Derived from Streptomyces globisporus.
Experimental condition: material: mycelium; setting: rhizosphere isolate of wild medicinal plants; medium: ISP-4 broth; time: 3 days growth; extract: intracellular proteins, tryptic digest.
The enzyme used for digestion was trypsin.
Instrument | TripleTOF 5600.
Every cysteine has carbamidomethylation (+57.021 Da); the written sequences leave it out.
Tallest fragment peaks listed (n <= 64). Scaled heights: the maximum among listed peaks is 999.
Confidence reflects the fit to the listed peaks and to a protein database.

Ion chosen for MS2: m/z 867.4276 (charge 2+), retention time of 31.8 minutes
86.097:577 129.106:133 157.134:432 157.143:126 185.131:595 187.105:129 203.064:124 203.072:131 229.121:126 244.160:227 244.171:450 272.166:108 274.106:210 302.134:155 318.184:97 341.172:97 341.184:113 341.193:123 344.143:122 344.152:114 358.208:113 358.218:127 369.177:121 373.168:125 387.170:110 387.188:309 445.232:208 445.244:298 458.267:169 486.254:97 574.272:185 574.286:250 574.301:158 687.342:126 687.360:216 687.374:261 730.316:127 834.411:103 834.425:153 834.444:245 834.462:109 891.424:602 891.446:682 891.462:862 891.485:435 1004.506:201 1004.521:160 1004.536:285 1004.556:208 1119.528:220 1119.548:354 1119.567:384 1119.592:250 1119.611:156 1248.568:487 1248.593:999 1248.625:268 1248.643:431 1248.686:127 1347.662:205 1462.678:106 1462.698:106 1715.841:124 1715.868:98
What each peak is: 86.10 -> immonium L/I, 157.13 -> a2, 185.13 -> b2, 274.11 -> int. ASD, 302.13 -> int. SDV, 318.18 -> int. LGF, 341.18 -> y3-17, 344.14 -> int. DVE, 358.21 -> y3, 369.18 -> b4-18, 387.19 -> b4, 445.24 -> y4, 486.25 -> b5, 574.29 -> y5, 687.37 -> y6, 730.32 -> b7, 834.44 -> y7, 891.46 -> y8, 1004.54 -> y9, 1119.57 -> y10, 1248.63 -> y11, 1347.66 -> y12, 1462.70 -> y13
Peptide: LASDVEDLGFIESNPK
Confidence: 99%
Could also be: none
PTMs: none | Precursor error: -6.5 ppm | Intensity explained: 40% | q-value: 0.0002 | Measured neutral mass: 1732.841 Da